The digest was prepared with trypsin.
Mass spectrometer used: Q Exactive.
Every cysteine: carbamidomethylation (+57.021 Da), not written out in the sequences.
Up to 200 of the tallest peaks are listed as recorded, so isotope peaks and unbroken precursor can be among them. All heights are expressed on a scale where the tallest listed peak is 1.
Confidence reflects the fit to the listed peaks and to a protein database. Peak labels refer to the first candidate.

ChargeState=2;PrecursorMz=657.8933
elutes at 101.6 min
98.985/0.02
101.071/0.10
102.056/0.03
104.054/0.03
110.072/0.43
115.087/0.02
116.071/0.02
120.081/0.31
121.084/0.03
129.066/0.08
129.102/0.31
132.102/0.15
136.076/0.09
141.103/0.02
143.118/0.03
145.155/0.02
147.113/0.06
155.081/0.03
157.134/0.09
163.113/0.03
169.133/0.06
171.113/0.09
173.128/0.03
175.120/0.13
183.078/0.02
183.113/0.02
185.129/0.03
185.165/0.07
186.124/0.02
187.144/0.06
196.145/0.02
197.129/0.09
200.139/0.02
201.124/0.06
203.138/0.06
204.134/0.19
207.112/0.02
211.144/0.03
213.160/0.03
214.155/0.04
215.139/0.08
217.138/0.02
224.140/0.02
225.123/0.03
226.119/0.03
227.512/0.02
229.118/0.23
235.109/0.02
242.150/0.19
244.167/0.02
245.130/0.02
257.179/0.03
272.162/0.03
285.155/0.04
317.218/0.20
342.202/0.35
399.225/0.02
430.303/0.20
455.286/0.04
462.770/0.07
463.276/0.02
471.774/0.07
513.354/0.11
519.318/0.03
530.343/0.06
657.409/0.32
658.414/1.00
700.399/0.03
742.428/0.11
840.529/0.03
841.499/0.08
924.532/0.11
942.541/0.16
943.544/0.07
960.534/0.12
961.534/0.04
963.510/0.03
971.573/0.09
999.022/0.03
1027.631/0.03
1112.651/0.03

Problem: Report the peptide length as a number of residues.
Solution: Residues: 12.

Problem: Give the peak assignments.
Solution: 132.10 [y1 +I], 203.14 [y2 +A], 530.34 [b4], 742.43 [b6 +PD], 841.50 [b7 +V], 942.54 [b8 +T], 471.77 [b8^2], 1112.65 [b10 +LG], 185.13 [y2-18], 242.15 [y3-18], 924.53 [b8-18], 462.77 [b8-18^2], 519.32 [b9-18^2], 272.16 [TLG internal], 120.08 [imm. F], 121.08 [imm. F isotope], 463.28 [b8-18^2 isotope], 943.54 [b8 isotope]

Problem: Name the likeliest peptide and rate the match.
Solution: RLLFPDVTLGAI
Probability correct: 0.99

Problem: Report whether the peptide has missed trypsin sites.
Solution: 1 altogether: after R1.

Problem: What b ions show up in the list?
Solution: b4, b6, b7, b8 and b10.